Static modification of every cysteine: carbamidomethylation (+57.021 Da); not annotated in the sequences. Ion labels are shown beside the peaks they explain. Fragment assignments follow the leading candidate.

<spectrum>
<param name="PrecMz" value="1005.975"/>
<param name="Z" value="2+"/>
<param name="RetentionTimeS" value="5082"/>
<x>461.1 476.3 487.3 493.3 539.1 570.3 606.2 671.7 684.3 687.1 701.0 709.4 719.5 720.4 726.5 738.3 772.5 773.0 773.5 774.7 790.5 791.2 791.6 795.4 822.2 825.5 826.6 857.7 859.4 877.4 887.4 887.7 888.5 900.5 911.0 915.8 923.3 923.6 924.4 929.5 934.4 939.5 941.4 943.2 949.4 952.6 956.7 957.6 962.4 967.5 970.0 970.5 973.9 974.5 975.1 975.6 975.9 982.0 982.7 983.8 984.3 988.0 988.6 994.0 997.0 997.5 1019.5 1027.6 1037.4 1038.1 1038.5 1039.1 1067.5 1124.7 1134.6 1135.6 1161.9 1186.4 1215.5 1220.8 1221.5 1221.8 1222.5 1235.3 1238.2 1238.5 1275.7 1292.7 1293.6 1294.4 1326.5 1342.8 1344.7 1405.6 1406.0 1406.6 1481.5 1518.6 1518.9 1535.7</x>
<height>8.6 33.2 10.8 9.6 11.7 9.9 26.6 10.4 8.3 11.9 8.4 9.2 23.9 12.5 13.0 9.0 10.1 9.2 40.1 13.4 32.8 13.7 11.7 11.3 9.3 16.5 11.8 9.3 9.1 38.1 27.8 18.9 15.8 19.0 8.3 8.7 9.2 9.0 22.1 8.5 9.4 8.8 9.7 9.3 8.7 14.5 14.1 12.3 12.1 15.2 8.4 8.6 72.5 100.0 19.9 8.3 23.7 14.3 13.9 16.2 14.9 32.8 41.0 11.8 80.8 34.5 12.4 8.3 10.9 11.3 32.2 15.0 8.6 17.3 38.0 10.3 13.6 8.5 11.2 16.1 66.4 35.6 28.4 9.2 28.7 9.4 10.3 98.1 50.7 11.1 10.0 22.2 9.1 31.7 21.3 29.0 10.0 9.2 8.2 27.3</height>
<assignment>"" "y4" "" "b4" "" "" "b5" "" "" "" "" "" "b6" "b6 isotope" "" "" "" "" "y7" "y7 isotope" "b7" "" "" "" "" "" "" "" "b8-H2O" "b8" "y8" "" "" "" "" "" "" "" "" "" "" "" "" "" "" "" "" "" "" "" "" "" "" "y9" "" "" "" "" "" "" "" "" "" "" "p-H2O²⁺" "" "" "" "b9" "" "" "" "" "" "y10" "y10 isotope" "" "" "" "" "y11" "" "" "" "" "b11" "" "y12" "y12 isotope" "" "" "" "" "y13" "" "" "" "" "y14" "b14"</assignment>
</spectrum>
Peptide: M[Oxidation]ESEILASCSNPSIMVVK
ID confidence: 99%
Modified residues: oxidation on M1
Elemental formula: C83H143N21O30S3
Calculated mass: 2009.9472 Da
Share of listed intensity explained: 41%
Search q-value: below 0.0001
Taxon: Prymnesium parvum
Observed mass: 2009.935 Da

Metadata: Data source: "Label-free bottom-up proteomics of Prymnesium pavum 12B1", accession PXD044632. The sample was taken from Prymnesium parvum. Experimental condition: strain: 12B1; material: lyophilized cell pellet; extract: tryptic peptides (urea/SDS lysate). Proteins were proteolysed with trypsin. Fragmentation was carried out by CID, with Orbitrap Fusion as the instrument. Fragments were measured at unit resolution, so match them within 0.5 m/z.